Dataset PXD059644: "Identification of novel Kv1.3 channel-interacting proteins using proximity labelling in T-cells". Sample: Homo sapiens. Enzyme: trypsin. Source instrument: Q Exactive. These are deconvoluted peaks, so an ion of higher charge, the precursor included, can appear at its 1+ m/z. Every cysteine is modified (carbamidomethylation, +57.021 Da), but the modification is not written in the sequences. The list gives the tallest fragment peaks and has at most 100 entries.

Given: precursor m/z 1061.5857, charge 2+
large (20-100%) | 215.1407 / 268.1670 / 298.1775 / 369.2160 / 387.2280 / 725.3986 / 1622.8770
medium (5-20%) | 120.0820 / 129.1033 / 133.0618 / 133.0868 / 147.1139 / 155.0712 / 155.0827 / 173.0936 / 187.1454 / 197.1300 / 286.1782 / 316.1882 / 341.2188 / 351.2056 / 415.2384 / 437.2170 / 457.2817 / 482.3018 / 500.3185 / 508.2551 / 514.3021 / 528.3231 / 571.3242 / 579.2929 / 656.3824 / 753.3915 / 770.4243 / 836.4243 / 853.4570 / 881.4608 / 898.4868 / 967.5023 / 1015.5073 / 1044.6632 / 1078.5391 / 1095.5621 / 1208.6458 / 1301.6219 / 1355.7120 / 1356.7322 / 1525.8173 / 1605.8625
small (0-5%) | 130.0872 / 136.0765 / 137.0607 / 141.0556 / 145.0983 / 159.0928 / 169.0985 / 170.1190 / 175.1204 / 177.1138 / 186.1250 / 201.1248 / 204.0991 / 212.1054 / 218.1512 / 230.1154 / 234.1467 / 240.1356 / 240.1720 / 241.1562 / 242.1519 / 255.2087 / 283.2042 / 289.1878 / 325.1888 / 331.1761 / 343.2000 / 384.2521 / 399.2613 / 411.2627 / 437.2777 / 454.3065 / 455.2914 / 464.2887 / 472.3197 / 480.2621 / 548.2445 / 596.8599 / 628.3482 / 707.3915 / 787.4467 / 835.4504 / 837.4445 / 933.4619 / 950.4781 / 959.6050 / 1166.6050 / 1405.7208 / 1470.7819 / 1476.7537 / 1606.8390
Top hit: TLTALPGLFLQNQPGGGPAAAK
Assignment confidence: very strong
PTMs: none | Calculated monoisotopic mass: 2121.1582 Da | Share of listed intensity explained: 71% | Cleavages seen: 18 of 21 | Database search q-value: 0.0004 | Species: Homo sapiens | Precursor neutral mass: 2121.157 Da
Fragment annotation: immonium F at 120.0820; y1-H2O+ at 129.1033; y1-NH3+ at 130.0872; internal TA-CO at 145.0983; y1+ at 147.1139; internal PG at 155.0827; internal PA at 169.0985; internal TA at 173.0936; a2+ at 187.1454; b2-H2O+ at 197.1300; y2-NH3+ at 201.1248; internal PGG at 212.1054; b2+ at 215.1407; y2+ at 218.1512; internal PAA at 240.1356; internal LQ at 242.1519; internal LPG at 268.1670; internal LTA at 286.1782; y3+ at 289.1878; b3-H2O+ at 298.1775; b3+ at 316.1882; y4-NH3+ at 343.2000; b4-H2O+ at 369.2160; b4+ at 387.2280; internal LTAL at 399.2613; internal PGLF at 415.2384; internal PGGGPA at 437.2170; y5+ at 457.2817; b5-H2O+ at 482.3018; y6+ at 514.3021; internal PGLFL at 528.3231; y7+ at 571.3242; y8+ at 628.3482; internal PGLFLQ at 656.3824; y9+ at 725.3986; y10-NH3+ at 836.4243; y10+ at 853.4570; y11-NH3+ at 950.4781; y11+ at 967.5023; y12-NH3+ at 1078.5391; y12+ at 1095.5621; y13+ at 1208.6458; y14+ at 1355.7120; y16+ at 1525.8173; y17-NH3+ at 1605.8625; y17+ at 1622.8770